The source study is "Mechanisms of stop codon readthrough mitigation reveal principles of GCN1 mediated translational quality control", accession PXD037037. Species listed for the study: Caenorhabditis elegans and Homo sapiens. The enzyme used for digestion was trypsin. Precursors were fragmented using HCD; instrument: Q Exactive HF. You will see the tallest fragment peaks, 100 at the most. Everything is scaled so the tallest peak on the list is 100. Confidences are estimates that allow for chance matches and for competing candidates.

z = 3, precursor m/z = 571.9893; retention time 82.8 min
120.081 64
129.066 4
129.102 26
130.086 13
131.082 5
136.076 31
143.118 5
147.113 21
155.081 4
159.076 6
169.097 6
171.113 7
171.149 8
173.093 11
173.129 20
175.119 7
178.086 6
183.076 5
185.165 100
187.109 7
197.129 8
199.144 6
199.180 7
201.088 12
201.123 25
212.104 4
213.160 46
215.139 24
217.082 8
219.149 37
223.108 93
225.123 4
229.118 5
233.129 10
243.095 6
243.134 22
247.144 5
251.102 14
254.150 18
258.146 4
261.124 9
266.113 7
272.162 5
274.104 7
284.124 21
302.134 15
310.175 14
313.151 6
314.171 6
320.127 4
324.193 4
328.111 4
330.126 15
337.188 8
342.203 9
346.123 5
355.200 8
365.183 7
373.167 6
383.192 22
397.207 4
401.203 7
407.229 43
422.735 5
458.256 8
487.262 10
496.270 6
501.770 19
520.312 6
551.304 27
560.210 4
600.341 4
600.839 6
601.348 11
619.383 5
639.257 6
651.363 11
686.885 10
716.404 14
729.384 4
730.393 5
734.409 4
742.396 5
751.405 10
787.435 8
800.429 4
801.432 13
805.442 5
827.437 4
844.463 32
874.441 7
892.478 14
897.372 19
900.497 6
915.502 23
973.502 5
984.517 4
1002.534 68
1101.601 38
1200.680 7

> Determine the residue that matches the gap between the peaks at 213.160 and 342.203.
The spacing comes out at 129.043. That corresponds to glutamate (E), residue mass 129.043.

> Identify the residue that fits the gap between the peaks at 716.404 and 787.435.
Observed difference: 71.031. Matching residue: alanine (A). Residue mass: 71.037.

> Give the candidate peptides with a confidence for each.
VLEATVVSAGAGLRNEK
Conf.: 99%

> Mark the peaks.
a2 at 185.165, y10 at 1002.534, b2 at 213.160, y11 at 1101.601, y8 at 844.463, y11^2 at 551.304, y1-18 at 129.102, y9 at 915.502, internal EAT-18 at 284.124, y1 at 147.113, y10^2 at 501.770, internal ATV-18 at 254.150, internal EAT at 302.134, y6 at 716.404, y1-17 at 130.086, y13^2 at 651.363, y15^2 at 751.405, y14^2 at 686.885, b3 at 342.203, y9^2 at 458.256, y7 at 787.435, internal EATV at 401.203, y12 at 1200.680, internal LEA at 314.171, y12^2 at 600.839, y8^2 at 422.735, internal ATV at 272.162, y15-18^2 at 742.396, y8-17 at 827.437, y10-18 at 984.517, b3-18 at 324.193, y2-18 at 258.146

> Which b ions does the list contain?
b2 and b3.

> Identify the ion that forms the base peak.
The peak at m/z 185.165 comes from a2, that is, the first 2 residues (VL), charge 1+, minus CO.

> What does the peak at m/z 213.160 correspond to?
Ion b2 is the peak at m/z 213.160: the first 2 residues (VL), charge 1+.

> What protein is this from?
10 kDa heat shock protein, mitochondrial (CELE_Y22D7AL.10, Q965Q1, Caenorhabditis elegans), residues 48 to 64.